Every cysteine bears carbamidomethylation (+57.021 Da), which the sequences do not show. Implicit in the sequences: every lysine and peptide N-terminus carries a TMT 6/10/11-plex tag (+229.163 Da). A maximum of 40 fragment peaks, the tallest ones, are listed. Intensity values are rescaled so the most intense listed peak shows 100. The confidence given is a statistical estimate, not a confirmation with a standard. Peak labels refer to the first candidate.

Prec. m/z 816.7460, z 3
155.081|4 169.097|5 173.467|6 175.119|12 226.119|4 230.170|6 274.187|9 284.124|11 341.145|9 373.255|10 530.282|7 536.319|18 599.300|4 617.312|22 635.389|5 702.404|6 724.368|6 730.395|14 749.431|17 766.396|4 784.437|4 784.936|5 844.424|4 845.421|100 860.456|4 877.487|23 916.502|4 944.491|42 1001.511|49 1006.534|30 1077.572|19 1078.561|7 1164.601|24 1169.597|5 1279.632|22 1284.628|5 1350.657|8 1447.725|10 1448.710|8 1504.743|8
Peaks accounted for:
- 175.119: y1 +R
- 274.187: y2 +V
- 373.255: y3 +V
- 536.319: y4 +Y
- 635.389: y5 +V
- 749.431: y6 +N
- 877.487: y7 +Q
- 1006.534: y8 +E
- 1077.572: y9 +A
- 1164.601: y10 +S
- 1279.632: y11 +D
- 1350.657: y12 +A
- 1447.725: y13 +P
- 724.368: y13(2+)
- 1504.743: y14 +G
- 530.282: b3 +GEN
- 617.312: b4 +S
- 730.395: b5 +I
- 845.421: b6 +D
- 944.491: b7 +V
- 1001.511: b8 +G
- 1169.597: b10 +PA
- 1284.628: b11 +D
- 860.456: y7-NH3
- 599.300: b4-H2O
- 155.081: int(GP)
- 169.097: int(PA)
- 226.119: int(GPA)
- 284.124: int(PAD)
- 341.145: int(GPAD)
- 230.170: whole tag
First choice: GENSIDVGPADSAEQNVYVVR
Chance of being right: 0.99
Modifications: only the fixed ones; Calculated monoisotopic mass: 2447.2131 Da; Explained intensity: 91%; Bonds covered: 18 of 20; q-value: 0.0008; Taxon: Chlamydomonas reinhardtii; Measured neutral mass: 2447.216 Da; Stretches of unproven order: G1-N3

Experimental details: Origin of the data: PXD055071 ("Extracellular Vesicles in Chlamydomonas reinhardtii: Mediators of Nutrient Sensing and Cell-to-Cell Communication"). The sample analysed here came from Chlamydomonas reinhardtii. The study examines extracellular vesicles released by the green microalga Chlamydomonas reinhardtii at different growth stages and under nitrogen depletion. EV proteomes were compared across logarithmic growth, nitrogen depletion and plateau (stationary) stage cultures, each in triplicate. Sample details: material: extracellular vesicles from culture medium. Protease used: trypsin. MS instrument: Orbitrap Fusion | fragmentation: HCD.